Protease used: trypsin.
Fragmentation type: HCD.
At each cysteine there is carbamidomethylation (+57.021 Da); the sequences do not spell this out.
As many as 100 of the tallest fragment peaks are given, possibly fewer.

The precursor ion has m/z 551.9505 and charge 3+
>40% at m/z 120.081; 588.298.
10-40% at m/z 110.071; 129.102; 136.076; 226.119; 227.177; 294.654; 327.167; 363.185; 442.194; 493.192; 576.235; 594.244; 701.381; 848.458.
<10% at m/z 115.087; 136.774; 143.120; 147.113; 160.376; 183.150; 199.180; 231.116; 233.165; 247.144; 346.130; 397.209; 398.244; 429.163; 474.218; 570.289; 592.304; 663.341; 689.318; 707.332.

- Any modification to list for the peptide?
  No, none.

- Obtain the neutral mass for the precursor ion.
  Multiplying (m/z − 1.00728) by 3 gives a neutral mass of 1652.830 Da.

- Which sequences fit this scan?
  1) FTEDTIVFLPQTDK | 0.99

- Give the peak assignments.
  588.298 is y5, 120.081 is immonium F, 363.185 is y3, 226.119 is internal-PQ, 442.194 is internal-PQTD, 129.102 is y1-H2O, 701.381 is y6, 294.654 is y5 2+, 327.167 is internal-PQT, 848.458 is y7, 594.244 is b5, 576.235 is b5-H2O, 493.192 is b4, 689.318 is b6-H2O, 247.144 is internal-VF, 570.289 is y5-H2O, 147.113 is y1, 474.218 is y4-NH3, 707.332 is b6, 231.116 is b2-H2O